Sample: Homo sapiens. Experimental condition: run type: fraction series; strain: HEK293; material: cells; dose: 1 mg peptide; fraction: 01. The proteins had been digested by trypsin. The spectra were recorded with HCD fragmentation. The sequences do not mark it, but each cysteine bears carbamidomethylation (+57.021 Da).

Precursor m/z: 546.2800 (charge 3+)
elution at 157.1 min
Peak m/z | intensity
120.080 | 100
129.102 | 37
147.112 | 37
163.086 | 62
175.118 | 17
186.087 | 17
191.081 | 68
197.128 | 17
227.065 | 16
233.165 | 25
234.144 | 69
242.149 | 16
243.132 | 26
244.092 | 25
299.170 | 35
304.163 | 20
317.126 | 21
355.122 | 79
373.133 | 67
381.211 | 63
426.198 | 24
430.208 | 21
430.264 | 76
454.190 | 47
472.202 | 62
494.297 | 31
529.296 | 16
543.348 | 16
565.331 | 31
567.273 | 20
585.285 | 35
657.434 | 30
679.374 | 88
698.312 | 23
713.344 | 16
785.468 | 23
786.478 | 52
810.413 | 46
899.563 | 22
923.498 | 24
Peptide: EDQVIQLMNAIFSK isolated at M+1 - 85%
Modified residues: none; Chemical formula: C72H118N18O23S; Backbone bonds with an ion: 11 of 13; Protein: Dolichyl-diphosphooligosaccharide--protein glycosyltransferase subunit 2 (RPN2, P04844); Protein positions: 230-243; Organism: Homo sapiens; Neutral mass: 1635.818 Da (M+1 peak)
Peak assignments:
mz,ion
120.080,imm F
129.102,y1-H2O
147.112,y1
186.087,int NA
227.065,b2-H2O
234.144,y2
242.149,int IQ
244.092,int DQ
299.170,int NAI
317.126,int MNA
355.122,b3-H2O
373.133,b3
381.211,y3
430.208,int LMNA
454.190,b4-H2O
472.202,b4
494.297,y4
565.331,y5
567.273,b5-H2O
585.285,b5
679.374,y6
713.344,b6
810.413,y7
923.498,y8